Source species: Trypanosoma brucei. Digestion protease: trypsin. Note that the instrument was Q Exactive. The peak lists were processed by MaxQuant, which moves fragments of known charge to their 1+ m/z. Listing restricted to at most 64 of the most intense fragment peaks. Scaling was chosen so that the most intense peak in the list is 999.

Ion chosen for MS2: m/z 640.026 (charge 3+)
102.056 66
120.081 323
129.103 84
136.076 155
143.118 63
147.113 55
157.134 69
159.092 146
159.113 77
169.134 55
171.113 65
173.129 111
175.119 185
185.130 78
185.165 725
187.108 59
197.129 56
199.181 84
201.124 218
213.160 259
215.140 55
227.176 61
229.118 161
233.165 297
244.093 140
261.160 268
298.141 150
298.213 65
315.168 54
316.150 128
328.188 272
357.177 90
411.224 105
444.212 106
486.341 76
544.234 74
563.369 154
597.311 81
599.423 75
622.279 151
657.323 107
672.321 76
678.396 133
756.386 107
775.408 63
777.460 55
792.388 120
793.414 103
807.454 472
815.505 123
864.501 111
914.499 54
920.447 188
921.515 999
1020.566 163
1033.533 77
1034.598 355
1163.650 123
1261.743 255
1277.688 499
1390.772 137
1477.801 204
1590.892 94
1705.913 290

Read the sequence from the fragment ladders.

Precursor at m/z 640.026 and 3+, hence neutral mass 1917.056 Da.

Stepping through the y ions from the C-terminus, beginning from water plus a proton (19.018):
y1 147.113: +128.095 = K
y 563.369: +416.256 = a stretch of undetermined residues
y 678.396: +115.027 = D
y 777.460: +99.064 = V
y 864.501: +87.041 = S
y 921.515: +57.014 = G
y 1034.598: +113.083 = L/I
y 1163.650: +129.052 = E
y 1277.688: +114.038 = N
y 1390.772: +113.084 = L/I
y 1477.801: +87.029 = S
y 1590.892: +113.091 = L/I
y 1705.913: +115.021 = D
What remains between the final y ion and the whole peptide (MH+)? 212.15 = a gap that could be L/I + V

Beginning at a proton (1.007), read the b ions from the N-terminus:
b2 213.160: +212.153 = a gap that could be L/I + V
b3 328.188: +115.028 = D

The steps fix {212.153}DLSLNELGSVD{416.256}K, where a mass stands for residues that they leave open. Leu and Ile weigh the same, so both are written L.

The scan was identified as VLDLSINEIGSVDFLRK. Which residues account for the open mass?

VL accounts for the 212.153 gap (calc. 212.152).
FLR accounts for the 416.256 gap (calc. 416.254).
Whole peptide: calculated 1917.057 Da, measured 1917.056.

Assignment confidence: firm, 99%
Annotated peaks:
y1+ 147.113
y4+ 563.369
y5+ 678.396
y6+ 777.460
y7+ 864.501
y8+ 921.515
y9+ 1034.598
y10+ 1163.650
y11+ 1277.688
y12+ 1390.772
y13+ 1477.801
y14+ 1590.892
y15+ 1705.913
b2+ 213.160
b3+ 328.188
y1-H2O+ 129.103
a2+ 185.165
internal-IG-CO 143.118
internal-SV-CO 159.113
internal-IG 171.113
internal-LS-CO 173.129
internal-SV 187.108
internal-LS 201.124
internal-LD 229.118
internal-FL-CO 233.165
internal-NE 244.093
internal-FL 261.160
internal-DLS-H2O 298.141
internal-SIN 315.168
internal-DLS 316.150
internal-INE 357.177
internal-SINE 444.212
imm. E 102.056
imm. F 120.081